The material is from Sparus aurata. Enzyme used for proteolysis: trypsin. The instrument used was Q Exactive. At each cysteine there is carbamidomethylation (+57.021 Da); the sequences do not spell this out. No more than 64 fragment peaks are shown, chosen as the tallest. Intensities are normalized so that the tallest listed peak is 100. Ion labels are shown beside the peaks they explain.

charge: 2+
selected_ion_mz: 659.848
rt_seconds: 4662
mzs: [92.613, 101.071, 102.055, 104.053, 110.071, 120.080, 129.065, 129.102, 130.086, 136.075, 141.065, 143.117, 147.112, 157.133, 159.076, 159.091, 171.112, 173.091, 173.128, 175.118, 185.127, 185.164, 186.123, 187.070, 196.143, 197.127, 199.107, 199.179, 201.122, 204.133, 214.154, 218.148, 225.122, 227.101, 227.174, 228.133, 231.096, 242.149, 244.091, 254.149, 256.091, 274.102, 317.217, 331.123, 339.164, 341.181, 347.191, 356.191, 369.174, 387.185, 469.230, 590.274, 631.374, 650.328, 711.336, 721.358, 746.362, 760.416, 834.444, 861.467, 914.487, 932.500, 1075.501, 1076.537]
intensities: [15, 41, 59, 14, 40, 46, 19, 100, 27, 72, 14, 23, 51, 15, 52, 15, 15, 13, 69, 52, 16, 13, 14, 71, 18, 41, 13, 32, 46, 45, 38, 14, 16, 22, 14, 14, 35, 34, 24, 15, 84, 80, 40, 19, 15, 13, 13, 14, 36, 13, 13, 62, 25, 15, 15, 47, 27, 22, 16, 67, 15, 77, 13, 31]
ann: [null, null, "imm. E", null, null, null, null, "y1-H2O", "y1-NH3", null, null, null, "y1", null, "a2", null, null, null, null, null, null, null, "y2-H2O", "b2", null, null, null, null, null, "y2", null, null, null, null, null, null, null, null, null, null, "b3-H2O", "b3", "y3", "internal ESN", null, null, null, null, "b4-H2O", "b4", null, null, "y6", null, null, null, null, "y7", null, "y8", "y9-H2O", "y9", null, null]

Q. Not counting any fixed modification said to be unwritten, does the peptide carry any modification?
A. Modifications to report: none.

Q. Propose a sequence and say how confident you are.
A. DASLATESNILGK
Match probability: 0.99